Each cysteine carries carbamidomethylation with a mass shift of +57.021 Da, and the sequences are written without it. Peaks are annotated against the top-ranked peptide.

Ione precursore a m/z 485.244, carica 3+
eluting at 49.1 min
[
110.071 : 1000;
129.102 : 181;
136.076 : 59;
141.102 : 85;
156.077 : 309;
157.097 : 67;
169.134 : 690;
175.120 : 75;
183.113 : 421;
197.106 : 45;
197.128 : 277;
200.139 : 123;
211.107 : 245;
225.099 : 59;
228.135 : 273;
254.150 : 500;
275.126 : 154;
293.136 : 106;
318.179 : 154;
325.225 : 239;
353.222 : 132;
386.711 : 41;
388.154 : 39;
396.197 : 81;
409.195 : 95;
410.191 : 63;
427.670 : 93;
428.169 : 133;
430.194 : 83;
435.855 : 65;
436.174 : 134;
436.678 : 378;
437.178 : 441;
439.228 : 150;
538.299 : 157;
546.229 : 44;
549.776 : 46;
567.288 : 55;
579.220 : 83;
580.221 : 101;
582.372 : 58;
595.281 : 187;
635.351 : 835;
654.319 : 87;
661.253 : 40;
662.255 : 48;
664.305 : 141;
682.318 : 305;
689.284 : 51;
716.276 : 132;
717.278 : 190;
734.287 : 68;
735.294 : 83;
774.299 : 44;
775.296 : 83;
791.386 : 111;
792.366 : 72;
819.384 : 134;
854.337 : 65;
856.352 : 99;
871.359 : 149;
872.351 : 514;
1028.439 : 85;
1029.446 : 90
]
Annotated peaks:
* 175.120 = y1
* 439.228 = y3
* 538.299 = y4
* 635.351 = y5
* 318.179 = y5²⁺
* 386.711 = y6²⁺
* 595.281 = b5
* 682.318 = b6
* 819.384 = b7
* 410.191 = b7²⁺
* 664.305 = b6-H2O
* 549.776 = b10-H2O²⁺
* 567.288 = a5
* 654.319 = a6
* 791.386 = a7
* 110.071 = imm H
* 136.076 = imm Y
Suggested sequence: [Formyl]-RPSPESHPVTYR, tentative, 40% or RPSPES[Formyl]HPVTYR, doubtful, 15% or RPS[Formyl]PESHPVTYR, doubtful, 15%
The site of the modification is ambiguous.

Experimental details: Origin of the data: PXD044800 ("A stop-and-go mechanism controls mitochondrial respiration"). Organism(s): Saccharomyces cerevisiae. Mitochondria solubilised in digitonin for blue-native PAGE slices, or in Laemmli buffer for SDS-PAGE sections; in-gel tryptic digestion; nano-LC C18 reversed phase; Orbitrap Exploris 480, positive mode, data-dependent HCD MS/MS, label-free. Sample details: material: mitochondria. Enzyme used for proteolysis: trypsin. Acquisition instrument: Orbitrap Exploris 480.